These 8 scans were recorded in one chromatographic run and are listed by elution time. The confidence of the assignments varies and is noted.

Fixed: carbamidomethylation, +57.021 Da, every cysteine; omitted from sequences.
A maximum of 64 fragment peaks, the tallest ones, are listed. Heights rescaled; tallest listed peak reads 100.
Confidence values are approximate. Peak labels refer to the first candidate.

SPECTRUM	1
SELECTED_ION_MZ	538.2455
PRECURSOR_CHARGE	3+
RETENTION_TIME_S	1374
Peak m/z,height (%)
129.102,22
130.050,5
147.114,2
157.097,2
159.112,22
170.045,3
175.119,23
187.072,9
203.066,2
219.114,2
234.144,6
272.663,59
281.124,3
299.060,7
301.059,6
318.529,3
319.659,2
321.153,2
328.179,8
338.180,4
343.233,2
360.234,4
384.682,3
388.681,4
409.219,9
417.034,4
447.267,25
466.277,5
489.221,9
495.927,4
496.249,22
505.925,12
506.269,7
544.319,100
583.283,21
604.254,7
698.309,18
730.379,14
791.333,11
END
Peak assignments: 544.319 y5, 272.663 y5^2+, 447.267 y4, 175.119 y1, 730.379 y7, 187.072 internal EG, 328.179 y6-H2O^2+, 360.234 y3, 343.233 b3
Candidate sequences: {"KLTS[+79.9663]DEEGEPSGKR": 0.85}

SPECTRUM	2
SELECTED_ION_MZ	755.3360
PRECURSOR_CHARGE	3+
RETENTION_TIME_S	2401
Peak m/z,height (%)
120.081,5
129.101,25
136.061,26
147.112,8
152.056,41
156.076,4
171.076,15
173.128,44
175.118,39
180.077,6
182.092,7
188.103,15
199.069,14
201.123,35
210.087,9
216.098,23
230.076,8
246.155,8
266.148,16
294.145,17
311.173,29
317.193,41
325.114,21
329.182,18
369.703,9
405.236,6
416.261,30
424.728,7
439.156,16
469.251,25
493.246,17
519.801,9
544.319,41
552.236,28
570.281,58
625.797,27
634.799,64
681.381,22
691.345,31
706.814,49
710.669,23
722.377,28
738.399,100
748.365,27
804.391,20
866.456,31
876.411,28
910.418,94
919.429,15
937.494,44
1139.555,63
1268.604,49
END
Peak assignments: 738.399 y7, 634.799 y12^2+, 1139.555 y11, 570.281 y11^2+, 1268.604 y12, 937.494 y9, 173.128 internal SL-CO, 317.193 y3, 544.319 y5, 175.118 y1, 201.123 internal SL, 691.345 y13^2+, 866.456 y8, 416.261 y4, 311.173 b3-H2O, 625.797 y12-H2O^2+, 748.365 y14^2+, 469.251 y9^2+, 216.098 b2, 681.381 y6, 329.182 b3, 439.156 internal LSS[+79.9663]A, 188.103 a2, 919.429 y18-H3PO4^2+, 199.069 b2-NH3, 369.703 y7^2+, 246.155 y2, 230.076 internal DN
Candidate sequences: {"QSLSS[+79.9663]ADNLESDAQGHQVAAR": 0.65, "QSLS[+79.9663]SADNLESDAQGHQVAAR": 0.35}

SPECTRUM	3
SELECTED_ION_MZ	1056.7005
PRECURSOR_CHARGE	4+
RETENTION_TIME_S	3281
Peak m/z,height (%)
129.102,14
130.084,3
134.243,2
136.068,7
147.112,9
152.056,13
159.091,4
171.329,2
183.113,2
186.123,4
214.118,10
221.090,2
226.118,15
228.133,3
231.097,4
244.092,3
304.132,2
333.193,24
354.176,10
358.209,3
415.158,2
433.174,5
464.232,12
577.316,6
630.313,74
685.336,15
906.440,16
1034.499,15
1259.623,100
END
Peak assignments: 1259.623 y10, 630.313 y10^2+, 333.193 y2, 906.440 y7, 226.118 internal QP, 685.336 y11-H2O^2+, 1034.499 y8, 129.102 y1-H2O, 464.232 y3, 354.176 internal QPQ, 147.112 y1, 577.316 y4, 433.174 b4-H3PO4, 231.097 internal ET, 159.091 W immonium, 130.084 y1-NH3, 228.133 internal LN, 244.092 internal NE, 304.132 b3-H3PO4, 415.158 internal NQGD, 221.090 b2
Candidate sequences: {"YGT[+79.9663]ELNQGDMKPPSYDSDEGNETEVQPQQNSQLMWK": 0.30, "YGTELNQGDMKPPS[+79.9663]YDSDEGNETEVQPQQNSQLMWK": 0.20, "YGTELNQGDMKPPSYDS[+79.9663]DEGNETEVQPQQNSQLMWK": 0.20, "YGTELNQGDMKPPSYDSDEGNET[+79.9663]EVQPQQNSQLMWK": 0.10}

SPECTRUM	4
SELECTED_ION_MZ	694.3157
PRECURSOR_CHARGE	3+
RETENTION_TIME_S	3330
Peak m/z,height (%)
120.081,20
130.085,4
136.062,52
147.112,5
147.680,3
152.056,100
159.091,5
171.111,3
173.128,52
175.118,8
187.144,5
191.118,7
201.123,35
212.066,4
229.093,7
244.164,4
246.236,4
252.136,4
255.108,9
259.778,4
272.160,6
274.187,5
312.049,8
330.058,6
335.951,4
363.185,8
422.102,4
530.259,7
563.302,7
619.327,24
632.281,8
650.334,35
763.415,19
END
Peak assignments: 173.128 a2, 201.123 b2, 650.334 y6, 120.081 F immonium, 763.415 y7, 363.185 y3, 530.259 b5-H2O, 563.302 y5, 272.160 b3, 147.112 y1, 244.164 a3, 130.085 y1-NH3
Candidate sequences: {"SLAFEEGSQS[+79.9663]TTISSLSEK": 0.45, "SLAFEEGS[+79.9663]QSTTISSLSEK": 0.20, "SLAFEEGSQST[+79.9663]TISSLSEK": 0.15, "SLAFEEGSQSTT[+79.9663]ISSLSEK": 0.05}

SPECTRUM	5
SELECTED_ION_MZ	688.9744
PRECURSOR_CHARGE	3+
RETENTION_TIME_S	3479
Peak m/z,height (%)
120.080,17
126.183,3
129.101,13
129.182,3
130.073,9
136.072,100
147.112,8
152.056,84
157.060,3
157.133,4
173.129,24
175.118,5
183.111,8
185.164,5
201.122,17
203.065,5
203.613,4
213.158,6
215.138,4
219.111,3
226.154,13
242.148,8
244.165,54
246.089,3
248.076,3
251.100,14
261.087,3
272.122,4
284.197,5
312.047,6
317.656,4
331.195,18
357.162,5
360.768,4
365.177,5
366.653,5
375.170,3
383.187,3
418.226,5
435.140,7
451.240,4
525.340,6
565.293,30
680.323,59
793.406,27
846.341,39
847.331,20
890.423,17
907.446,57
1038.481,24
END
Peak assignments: 136.072 Y immonium, 680.323 y6, 907.446 y8, 244.165 y2, 846.341 b7-H2O, 565.293 y5, 793.406 y7, 1038.481 y9, 173.129 internal LS-CO, 847.331 b7-NH3, 331.195 y3, 890.423 y8-NH3, 120.080 F immonium, 201.122 internal LS, 129.101 y1-H2O, 226.154 y2-H2O, 147.112 y1, 183.111 internal LS-H2O, 435.140 b3-NH3, 418.226 y4, 366.653 b6-NH3^2+, 203.065 internal SD, 272.122 internal SSP, 451.240 b4-H3PO4, 375.170 b6^2+, 246.089 internal MN
Candidate sequences: {"QRS[+79.9663]PLSDYMNLDFSSPK": 0.90, "QRSPLS[+79.9663]DYMNLDFSSPK": 0.10}

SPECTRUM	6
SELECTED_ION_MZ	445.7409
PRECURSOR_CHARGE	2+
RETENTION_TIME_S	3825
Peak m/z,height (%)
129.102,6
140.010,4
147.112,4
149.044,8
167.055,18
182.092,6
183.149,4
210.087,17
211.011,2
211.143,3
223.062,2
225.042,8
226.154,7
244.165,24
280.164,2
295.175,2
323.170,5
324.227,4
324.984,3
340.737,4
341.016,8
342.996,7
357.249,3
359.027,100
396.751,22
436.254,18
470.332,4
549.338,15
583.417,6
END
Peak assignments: 244.165 y2, 396.751 prec-H3PO4^2+, 436.254 b5-H3PO4, 549.338 b6-H3PO4, 226.154 a3, 129.102 y1-H2O, 323.170 b4-H3PO4, 147.112 y1, 324.227 internal LLP, 470.332 y4, 357.249 y3
Candidate sequences: {"GPVS[+79.9663]LLPK": 0.99}

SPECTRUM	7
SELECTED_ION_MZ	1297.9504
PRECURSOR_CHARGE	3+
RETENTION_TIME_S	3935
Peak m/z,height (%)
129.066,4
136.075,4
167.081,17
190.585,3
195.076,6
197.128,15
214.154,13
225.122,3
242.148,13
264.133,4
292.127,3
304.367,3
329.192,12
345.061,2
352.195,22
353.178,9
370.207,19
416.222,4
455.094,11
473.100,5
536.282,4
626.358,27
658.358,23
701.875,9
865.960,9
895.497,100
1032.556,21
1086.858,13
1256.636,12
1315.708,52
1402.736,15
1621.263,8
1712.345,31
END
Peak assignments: 895.497 y9, 1315.708 y13, 626.358 y6, 658.358 y13^2+, 352.195 b3-H2O, 1032.556 y10, 370.207 b3, 1402.736 y14, 242.148 b2, 214.154 a2, 329.192 y3, 701.875 y14^2+, 865.960 y18^2+, 353.178 b3-NH3, 1621.263 y30-NH3^2+, 416.222 y4, 536.282 b5-H3PO4, 136.075 Y immonium, 264.133 internal YQ-CO, 225.122 b2-NH3, 292.127 internal YQ
Candidate sequences: {"QIQPS[+79.9663]PPWSYDQSYQYLGSIASPSVHPATPISPGR": 0.20, "QIQPSPPWS[+79.9663]YDQSYQYLGSIASPSVHPATPISPGR": 0.15, "QIQPSPPWSYDQS[+79.9663]YQYLGSIASPSVHPATPISPGR": 0.15, "QIQPSPPWSY[+79.9663]DQSYQYLGSIASPSVHPATPISPGR": 0.15}

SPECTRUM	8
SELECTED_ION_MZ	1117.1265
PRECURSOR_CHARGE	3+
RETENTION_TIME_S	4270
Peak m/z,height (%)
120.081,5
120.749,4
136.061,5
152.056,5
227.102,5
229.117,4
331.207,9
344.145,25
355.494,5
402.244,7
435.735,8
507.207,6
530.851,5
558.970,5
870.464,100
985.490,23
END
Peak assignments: 870.464 y8, 344.145 b3, 985.490 y9, 331.207 y3, 435.735 y8^2+, 402.244 y4, 507.207 b4, 227.102 internal PE, 229.117 internal DI
Candidate sequences: {"DDIYVSDVEDDGDDTSLDS[+79.9663]DLDPEELAGVR": 0.20, "DDIYVSDVEDDGDDTS[+79.9663]LDSDLDPEELAGVR": 0.15, "DDIYVS[+79.9663]DVEDDGDDTSLDSDLDPEELAGVR": 0.15, "DDIYVSDVEDDGDDT[+79.9663]SLDSDLDPEELAGVR": 0.05}

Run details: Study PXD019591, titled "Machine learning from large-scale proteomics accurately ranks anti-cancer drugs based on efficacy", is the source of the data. Organism of origin: Homo sapiens. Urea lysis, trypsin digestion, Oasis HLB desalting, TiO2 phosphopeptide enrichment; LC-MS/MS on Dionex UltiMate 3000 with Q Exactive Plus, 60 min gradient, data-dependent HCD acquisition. The sample: material: cancer cell line. The sample was digested using trypsin. The measurements were made on Q Exactive Plus.